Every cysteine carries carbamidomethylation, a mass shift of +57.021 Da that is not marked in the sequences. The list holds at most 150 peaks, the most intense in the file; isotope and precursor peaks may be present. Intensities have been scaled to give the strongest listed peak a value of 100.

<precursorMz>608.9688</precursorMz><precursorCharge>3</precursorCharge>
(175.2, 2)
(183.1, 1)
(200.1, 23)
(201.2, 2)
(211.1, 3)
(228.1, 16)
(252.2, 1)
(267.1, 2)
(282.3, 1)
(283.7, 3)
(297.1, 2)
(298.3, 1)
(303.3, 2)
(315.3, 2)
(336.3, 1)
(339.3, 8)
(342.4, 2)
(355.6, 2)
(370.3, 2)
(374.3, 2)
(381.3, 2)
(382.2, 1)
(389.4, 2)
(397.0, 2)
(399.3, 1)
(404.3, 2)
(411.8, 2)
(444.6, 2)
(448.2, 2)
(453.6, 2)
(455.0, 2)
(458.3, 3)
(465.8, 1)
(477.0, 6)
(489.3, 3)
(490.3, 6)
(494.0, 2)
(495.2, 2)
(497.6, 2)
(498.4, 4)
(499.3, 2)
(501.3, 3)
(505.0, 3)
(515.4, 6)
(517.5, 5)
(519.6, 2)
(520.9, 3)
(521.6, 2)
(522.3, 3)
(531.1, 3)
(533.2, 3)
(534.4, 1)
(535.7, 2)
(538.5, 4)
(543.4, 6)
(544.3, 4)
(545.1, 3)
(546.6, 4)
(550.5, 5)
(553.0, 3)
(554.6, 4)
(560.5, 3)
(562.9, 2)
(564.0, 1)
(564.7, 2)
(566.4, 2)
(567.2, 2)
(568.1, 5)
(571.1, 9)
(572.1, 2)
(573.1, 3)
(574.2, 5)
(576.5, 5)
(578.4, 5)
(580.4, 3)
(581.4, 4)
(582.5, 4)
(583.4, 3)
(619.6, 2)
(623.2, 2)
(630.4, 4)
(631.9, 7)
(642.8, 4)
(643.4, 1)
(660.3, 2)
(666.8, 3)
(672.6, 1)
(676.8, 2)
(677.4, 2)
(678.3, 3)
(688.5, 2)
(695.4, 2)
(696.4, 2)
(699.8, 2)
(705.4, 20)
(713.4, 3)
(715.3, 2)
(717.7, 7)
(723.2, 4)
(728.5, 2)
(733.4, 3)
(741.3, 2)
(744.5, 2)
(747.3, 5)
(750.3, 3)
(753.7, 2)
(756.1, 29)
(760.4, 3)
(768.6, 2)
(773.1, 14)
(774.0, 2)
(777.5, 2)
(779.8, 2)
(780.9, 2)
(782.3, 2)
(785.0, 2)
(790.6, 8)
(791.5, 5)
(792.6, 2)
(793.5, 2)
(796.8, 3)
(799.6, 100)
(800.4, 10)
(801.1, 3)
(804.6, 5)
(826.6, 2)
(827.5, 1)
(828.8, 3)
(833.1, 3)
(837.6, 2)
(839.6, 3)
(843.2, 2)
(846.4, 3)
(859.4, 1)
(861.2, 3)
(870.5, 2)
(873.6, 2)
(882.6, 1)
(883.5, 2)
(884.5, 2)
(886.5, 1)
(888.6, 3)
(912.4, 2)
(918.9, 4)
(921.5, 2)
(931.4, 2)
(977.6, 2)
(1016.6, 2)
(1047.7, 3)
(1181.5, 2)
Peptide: NLSTFAVDGKDCKVDR
Match confidence: 99%
Modifications: only the fixed ones; Theoretical neutral mass: 1823.8836 Da; Error: +0.5 ppm; Matched intensity: 35%; Precursor neutral mass: 1823.885 Da; Order taken from the database: T4-V7, D8-D11, C12-D15
Ion assignments:
mz,ion
799.6,y14++
756.1,y13++
200.1,a2+
705.4,y12++ or a7+
228.1,b2+
571.1,y15+++
339.3,y5++
733.4,b7+
175.2,y1+

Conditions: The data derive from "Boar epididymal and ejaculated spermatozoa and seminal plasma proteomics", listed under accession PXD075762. Source species: Sus scrofa domesticus. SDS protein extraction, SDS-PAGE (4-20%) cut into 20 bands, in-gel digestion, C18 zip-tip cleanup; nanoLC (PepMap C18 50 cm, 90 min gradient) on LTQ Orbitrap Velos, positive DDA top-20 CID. Conditions of this sample: strain: Pietrain; material: epididymal spermatozoa; health: mature fertile; fraction: gel band 18; extract: SDS extraction, SDS-PAGE in-gel tryptic digest. Enzymatic digestion was performed using trypsin. Fragmentation: CID; instrument: LTQ Orbitrap Velos. The fragment scans are low resolution (about ±0.5 m/z).